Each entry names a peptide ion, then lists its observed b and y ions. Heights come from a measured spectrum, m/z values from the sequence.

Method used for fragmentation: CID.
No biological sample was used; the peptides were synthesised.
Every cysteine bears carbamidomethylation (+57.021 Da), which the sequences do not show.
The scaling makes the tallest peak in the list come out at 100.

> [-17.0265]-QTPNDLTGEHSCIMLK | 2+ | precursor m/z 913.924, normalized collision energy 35
260.197	3	y2+
310.140	6	b3+
391.237	14	y3+
424.183	4	b4+
504.321	12	y4+
509.246	1	y8++
537.757	6	y9++
538.736	3	b10++
539.210	50	b5+
582.252	14	b11++
588.281	10	y10++
644.823	51	y11++
652.294	18	b6+
662.267	2	b12++
664.352	16	y5+
702.336	19	y12++
718.809	4	b13++
751.384	44	y6+
753.341	26	b7+
759.358	4	y13++
784.329	7	b14++
807.884	100	y14++
810.363	7	b8+
840.871	6	b15++
858.408	4	y15++
888.443	67	y7+
939.405	3	b9+
1017.486	15	y8+
1074.507	99	y9+
1076.464	24	b10+
1163.496	12	b11+
1175.555	97	y10+
1288.639	22	y11+
1323.527	15	b12+
1403.666	4	y12+
1436.611	27	b13+
1517.709	2	y13+
1567.652	26	b14+
1680.736	25	b15+

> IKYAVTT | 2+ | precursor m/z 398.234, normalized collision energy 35
120.066	21	y1+
221.113	45	y2+
242.186	52	b2+
320.182	24	y3+
338.705	17	b6++
391.219	8	y4+
405.250	4	b3+
476.287	36	b4+
554.282	77	y5+
575.355	75	b5+
676.403	100	b6+
682.377	20	y6+

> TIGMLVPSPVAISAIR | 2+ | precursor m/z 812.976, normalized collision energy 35
403.201	1	b4+
446.272	1	y4+
505.803	1	y10++
516.285	3	b5+
615.353	18	b6+
630.393	2	y6+
705.911	2	y14++
799.438	6	b8+
826.515	13	y8+
913.547	1	y9+
1010.599	100	y10+
1109.668	12	y11+
1179.681	2	b12+
1222.752	4	y12+

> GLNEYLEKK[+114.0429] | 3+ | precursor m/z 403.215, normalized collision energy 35
171.113	9	b2+
259.650	1	y3++
261.156	3	y1+
316.192	2	y4++
389.251	4	y2+
462.245	4	y6++
518.293	6	y3+
519.267	100	y7++
577.262	3	b5+
631.377	3	y4+
794.441	3	y5+

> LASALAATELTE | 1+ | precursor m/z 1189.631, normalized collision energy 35
527.319	5	b6+
592.282	4	y5+
598.356	14	b7+
663.320	9	y6+
699.404	12	b8+
734.357	6	y7+
828.446	67	b9+
847.441	6	y8+
918.478	1	y9+
941.530	100	b10+
1005.510	4	y10+
1042.578	80	b11+

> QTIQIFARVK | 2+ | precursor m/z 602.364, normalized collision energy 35
230.114	14	b2+
246.181	11	y2+
343.198	19	b3+
367.240	2	y6++
402.282	22	y3+
431.269	7	y7++
471.256	53	b4+
473.319	57	y4+
479.777	10	b8++
487.811	22	y8++
529.311	24	b9++
538.335	21	y9++
584.340	66	b5+
620.388	100	y5+
731.409	6	b6+
733.472	64	y6+
802.446	6	b7+
861.531	65	y7+
958.547	13	b8+
974.615	29	y8+
1057.615	31	b9+
1075.662	14	y9+

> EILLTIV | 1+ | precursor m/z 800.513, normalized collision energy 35
356.218	5	b3+
445.302	3	y4+
469.302	9	b4+
558.386	6	y5+
570.350	31	b5+
683.434	100	b6+